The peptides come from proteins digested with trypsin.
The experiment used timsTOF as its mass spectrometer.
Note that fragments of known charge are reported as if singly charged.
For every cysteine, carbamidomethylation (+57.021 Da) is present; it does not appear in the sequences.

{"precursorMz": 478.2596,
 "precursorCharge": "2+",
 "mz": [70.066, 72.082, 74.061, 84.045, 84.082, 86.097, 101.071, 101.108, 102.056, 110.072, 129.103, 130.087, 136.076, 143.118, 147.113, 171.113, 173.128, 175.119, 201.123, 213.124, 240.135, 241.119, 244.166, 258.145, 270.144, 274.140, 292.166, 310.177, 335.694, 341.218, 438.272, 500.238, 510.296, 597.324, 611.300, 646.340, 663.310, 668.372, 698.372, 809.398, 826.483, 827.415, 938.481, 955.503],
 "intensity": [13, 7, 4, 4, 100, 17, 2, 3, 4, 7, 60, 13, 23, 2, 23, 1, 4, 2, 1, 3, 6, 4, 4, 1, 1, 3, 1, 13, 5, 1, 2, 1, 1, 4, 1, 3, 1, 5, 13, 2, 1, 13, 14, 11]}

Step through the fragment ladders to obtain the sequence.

A neutral mass of 954.505 Da follows from the precursor at m/z 478.2596 with charge 2+.

With water plus a proton (19.018) as the starting point, the y ladder from the C-terminus reads:
y1 147.113: +128.095 = K
y2 310.177: +163.064 = Y
y4 510.296: +200.119 = a gap, perhaps L/I + S, or T + V
y5 597.324: +87.028 = S
y6 698.372: +101.048 = T
y7 827.415: +129.043 = E
End of the y ladder to MH+: 128.10 = K

From the N-terminus, the b series, with one proton (1.007) as its origin:
b2 258.145: +257.138 = a gap, perhaps E + K, or R + T
b? 646.340: +388.195 = a gap (residues unknown)
b? 809.398: +163.058 = Y
How far from the last b ion to MH+ minus water? 128.10 = K

Result: KETS[gap 200.119]YK, incomplete where a mass is shown.

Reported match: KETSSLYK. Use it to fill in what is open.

200.119 Da is SL, whose residues add up to 200.116.
Total: 954.502 Da calculated, 954.505 Da from the precursor.

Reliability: 99%
Marked peaks: imm(T) = 74.061; imm(E-H2O) = 84.045; imm(K-NH3) = 84.082; imm(L/I) = 86.097; a1 = 101.108; imm(E) = 102.056; y1-H2O = 129.103; y1-NH3 = 130.087; imm(Y) = 136.076; y1 = 147.113; b2-H2O = 240.135; b2-NH3 = 241.119; b2 = 258.145; y2-H2O = 292.166; y2 = 310.177; y4 = 510.296; y5 = 597.324; b6 = 646.340; y6 = 698.372; b7 = 809.398; y7 = 827.415